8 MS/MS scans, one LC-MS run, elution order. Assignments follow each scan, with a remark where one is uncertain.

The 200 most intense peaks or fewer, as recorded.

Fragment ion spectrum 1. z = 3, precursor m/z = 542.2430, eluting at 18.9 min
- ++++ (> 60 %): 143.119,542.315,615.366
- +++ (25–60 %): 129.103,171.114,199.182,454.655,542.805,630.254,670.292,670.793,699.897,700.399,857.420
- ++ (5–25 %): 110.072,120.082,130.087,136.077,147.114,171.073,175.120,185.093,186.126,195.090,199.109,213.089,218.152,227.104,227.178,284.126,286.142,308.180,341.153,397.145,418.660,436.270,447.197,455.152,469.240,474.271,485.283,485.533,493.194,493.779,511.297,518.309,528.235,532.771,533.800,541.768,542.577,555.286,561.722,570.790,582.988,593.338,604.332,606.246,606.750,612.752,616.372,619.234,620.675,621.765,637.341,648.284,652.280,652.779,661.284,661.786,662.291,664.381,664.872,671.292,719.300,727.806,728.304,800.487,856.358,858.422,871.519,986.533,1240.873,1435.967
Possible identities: no confident match

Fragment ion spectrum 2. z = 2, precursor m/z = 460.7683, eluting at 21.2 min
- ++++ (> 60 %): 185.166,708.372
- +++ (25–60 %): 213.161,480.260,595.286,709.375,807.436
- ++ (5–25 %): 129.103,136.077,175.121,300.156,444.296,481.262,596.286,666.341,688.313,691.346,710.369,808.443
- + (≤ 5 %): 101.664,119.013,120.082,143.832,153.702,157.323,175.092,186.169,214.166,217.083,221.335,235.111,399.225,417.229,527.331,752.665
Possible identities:
#1 IVLDAYAR - high
Modifications: none
Molecular formula: C42H69N11O12
Precursor mass error: +10.1 ppm
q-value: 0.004
Peak labels: imm(Y) (136.077), y1 (175.121), a2 (185.166), a2 isotope (186.169), b2 (213.161), b2 isotope (214.166), int(AY) (235.111), int(LDA) (300.156), int(VLDA) (399.225), y4 (480.260), y4 isotope (481.262), y5 (595.286), y5 isotope (596.286), y6-NH3 (691.346), y6 (708.372), y6 isotope (709.375), y7 (807.436), y7 isotope (808.443)

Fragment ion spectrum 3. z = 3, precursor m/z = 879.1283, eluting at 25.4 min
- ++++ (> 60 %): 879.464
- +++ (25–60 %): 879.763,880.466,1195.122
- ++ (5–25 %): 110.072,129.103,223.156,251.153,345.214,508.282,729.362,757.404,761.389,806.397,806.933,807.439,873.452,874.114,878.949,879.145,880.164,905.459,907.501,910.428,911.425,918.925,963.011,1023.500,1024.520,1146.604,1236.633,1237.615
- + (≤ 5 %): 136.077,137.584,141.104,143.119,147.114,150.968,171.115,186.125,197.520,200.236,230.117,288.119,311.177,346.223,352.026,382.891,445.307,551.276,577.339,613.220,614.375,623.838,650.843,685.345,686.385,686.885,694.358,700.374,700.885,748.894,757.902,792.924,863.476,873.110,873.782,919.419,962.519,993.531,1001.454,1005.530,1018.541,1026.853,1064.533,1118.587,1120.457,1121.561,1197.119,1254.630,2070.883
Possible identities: unidentified

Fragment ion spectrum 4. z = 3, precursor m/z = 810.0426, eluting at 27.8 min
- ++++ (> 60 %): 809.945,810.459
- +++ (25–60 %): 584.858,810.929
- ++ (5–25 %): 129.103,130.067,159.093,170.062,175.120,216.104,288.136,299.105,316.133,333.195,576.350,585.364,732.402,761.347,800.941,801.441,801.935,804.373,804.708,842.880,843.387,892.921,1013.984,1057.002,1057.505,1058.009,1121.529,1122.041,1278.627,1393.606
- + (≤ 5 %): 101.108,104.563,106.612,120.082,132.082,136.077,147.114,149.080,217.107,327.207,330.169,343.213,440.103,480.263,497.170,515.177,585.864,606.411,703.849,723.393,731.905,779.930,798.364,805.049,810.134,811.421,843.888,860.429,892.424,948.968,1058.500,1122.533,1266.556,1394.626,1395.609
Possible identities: none found

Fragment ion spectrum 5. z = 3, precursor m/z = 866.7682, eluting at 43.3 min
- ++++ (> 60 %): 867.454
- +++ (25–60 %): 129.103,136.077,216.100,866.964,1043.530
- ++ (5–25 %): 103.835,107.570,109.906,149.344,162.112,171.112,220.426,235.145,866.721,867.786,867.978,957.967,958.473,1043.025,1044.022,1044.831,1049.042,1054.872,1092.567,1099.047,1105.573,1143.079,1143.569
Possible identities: none found

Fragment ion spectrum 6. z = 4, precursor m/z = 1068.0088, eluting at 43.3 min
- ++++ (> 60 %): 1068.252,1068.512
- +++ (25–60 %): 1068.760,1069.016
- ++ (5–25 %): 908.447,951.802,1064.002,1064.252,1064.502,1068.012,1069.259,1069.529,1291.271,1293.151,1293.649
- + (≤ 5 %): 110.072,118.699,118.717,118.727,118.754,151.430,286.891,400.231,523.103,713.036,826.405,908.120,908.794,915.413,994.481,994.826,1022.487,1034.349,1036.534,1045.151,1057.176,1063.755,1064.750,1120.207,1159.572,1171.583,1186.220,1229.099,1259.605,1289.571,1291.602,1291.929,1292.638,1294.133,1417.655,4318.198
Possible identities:
#1 AGMDASVDAVRGLNDETRELGALIEHMQTSGEAEAEDQPR - low
Peak labels: imm(H) (110.072), y3 (400.231), y8 (915.413), b19^2+ (994.481), p-NH3^4+ (1063.755), p-NH3^4+ isotope (1064.002), p-NH3^4+ 2nd isotope (1064.252), p-NH3^4+ 3rd isotope (1064.502), b23^2+ (1171.583), y12 (1289.571), b25^2+ (1292.638), b25^2+ isotope (1293.151), b25^2+ 2nd isotope (1293.649), b27-H2O^2+ (1417.655)

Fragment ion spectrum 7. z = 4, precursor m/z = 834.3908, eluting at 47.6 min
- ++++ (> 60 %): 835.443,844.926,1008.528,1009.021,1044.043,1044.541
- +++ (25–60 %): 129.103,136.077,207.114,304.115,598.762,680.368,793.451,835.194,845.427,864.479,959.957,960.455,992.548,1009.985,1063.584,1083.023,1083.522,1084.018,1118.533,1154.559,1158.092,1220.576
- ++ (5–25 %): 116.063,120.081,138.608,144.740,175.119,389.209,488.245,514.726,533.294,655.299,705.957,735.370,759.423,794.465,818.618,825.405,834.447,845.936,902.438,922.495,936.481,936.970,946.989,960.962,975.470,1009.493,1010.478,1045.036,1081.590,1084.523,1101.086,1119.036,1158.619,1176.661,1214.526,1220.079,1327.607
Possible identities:
#1 AYEEGYAIMAAFVDDPAAYWREHGIAFDR - high
Modifications: none
Molecular formula: C153H212N38O45S
Precursor mass error: +4.5 ppm
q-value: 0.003
Peak labels: imm(F) (120.081), imm(Y) (136.077), y1 (175.119), a2 (207.114), y14^2+ (844.926), y14^2+ isotope (845.427), y14^2+ 2nd isotope (845.936), y15^2+ (902.438), y16^2+ (959.957), y16^2+ isotope (960.455), y16^2+ 2nd isotope (960.962), y17^2+ (1009.493), y18^2+ (1083.023), y18^2+ isotope (1083.522), y18^2+ 2nd isotope (1084.018), y18^2+ 3rd isotope (1084.523), y19^2+ (1118.533), y19^2+ isotope (1119.036)

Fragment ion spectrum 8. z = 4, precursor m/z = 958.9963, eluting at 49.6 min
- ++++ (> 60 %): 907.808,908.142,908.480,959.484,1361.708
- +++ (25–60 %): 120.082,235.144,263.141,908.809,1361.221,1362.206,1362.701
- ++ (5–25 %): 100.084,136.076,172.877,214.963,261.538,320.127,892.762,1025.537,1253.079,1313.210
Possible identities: none found

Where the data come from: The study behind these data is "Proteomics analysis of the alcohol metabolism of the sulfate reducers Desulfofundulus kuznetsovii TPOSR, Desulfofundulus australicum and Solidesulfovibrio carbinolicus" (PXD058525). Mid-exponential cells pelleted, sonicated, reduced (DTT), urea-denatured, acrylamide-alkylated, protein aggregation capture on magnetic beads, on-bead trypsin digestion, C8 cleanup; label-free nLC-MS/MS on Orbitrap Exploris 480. Recorded for this sample: material: cells; genotype: wild type; treatment: electron donor: ethanol; dose: 20 mM; medium: sulfate basal medium with cobalt and vitamin B12; time: mid-exponential phase. Proteins were digested with trypsin. MS/MS on Orbitrap Exploris 480, fragmentation by HCD.